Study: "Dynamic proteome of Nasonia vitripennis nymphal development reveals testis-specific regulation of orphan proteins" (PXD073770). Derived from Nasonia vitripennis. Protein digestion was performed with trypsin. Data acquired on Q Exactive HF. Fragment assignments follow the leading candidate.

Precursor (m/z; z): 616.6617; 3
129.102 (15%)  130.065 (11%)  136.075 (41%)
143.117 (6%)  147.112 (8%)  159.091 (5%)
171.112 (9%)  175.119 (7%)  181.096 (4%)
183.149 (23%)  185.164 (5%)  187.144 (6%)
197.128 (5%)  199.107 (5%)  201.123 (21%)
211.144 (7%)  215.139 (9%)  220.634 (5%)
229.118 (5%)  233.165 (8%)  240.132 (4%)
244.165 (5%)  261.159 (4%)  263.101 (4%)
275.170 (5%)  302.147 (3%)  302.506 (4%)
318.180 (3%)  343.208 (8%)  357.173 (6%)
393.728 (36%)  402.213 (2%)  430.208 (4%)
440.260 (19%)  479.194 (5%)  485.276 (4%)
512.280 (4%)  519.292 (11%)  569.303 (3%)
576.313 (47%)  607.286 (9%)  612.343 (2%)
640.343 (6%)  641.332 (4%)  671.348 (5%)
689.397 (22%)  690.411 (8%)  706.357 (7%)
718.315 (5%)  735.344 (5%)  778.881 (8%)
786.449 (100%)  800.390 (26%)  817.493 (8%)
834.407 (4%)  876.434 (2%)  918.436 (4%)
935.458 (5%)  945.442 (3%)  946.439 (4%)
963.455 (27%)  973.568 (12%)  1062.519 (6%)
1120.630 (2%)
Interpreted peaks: 147.11 (y1 +K), 275.17 (y3 +GA), 519.29 (y5 +PF), 576.31 (y6 +G), 689.40 (y7 +L), 786.45 (y8 +P), 393.73 (y8^2), 229.12 (b2 +DI), 357.17 (b3 +Q), 485.28 (b4 +K), 671.35 (b5 +W), 800.39 (b6 +E), 963.46 (b7 +Y), 1062.52 (b8 +V), 129.10 (y1-18), 945.44 (b7-18), 201.12 (a2), 935.46 (a7), 143.12 (internal-LG-28), 171.11 (internal-LG), 183.15 (internal-PL-28), 197.13 (internal-VP), 211.14 (internal-PL), 302.15 (internal-GPF), 479.19 (internal-WEY), 569.30 (internal-PLGPFG), 607.29 (internal-KWEY), 136.08 (Imm-Y), 159.09 (Imm-W)
ID: DIQKWEYVPLGPFGAK, probability 0.99
PTMs: none
Elemental formula: C89H130N20O23
Calculated monoisotopic mass: 1846.9618 Da
Bond coverage: 12 of 15
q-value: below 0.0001
Precursor neutral mass: 1846.963 Da
Residues whose order the peaks leave open: D1-I2, P12-F13, G14-A15